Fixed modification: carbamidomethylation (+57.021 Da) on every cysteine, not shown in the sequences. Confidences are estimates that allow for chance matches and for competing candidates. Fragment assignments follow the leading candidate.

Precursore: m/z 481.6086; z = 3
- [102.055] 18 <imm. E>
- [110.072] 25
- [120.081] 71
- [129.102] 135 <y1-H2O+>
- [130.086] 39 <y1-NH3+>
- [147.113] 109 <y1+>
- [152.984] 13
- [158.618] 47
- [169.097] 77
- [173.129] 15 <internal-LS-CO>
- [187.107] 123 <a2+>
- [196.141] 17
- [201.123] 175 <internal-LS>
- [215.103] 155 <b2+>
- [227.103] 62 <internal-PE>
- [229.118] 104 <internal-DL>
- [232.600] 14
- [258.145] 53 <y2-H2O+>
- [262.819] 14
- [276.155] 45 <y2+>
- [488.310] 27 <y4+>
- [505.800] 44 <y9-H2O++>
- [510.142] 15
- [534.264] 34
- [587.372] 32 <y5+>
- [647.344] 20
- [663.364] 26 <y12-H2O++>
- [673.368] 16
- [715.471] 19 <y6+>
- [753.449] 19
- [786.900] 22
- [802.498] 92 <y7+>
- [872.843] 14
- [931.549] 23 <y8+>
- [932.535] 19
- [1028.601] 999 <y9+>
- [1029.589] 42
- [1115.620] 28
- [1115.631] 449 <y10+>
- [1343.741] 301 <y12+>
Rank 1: VDLSPESKVLVEK
Reliability: secure, 99%
Modifications: none
Calculated mass: 1441.8028 Da
Intensity explained: 86%
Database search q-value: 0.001
Cleavage: one end was not made by the enzyme

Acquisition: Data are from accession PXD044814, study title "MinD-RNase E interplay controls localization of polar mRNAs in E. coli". Derived from Escherichia coli. For digestion, trypsin was used. Acquired on Q Exactive Plus. These are deconvoluted peaks, so an ion of higher charge, the precursor included, can appear at its 1+ m/z.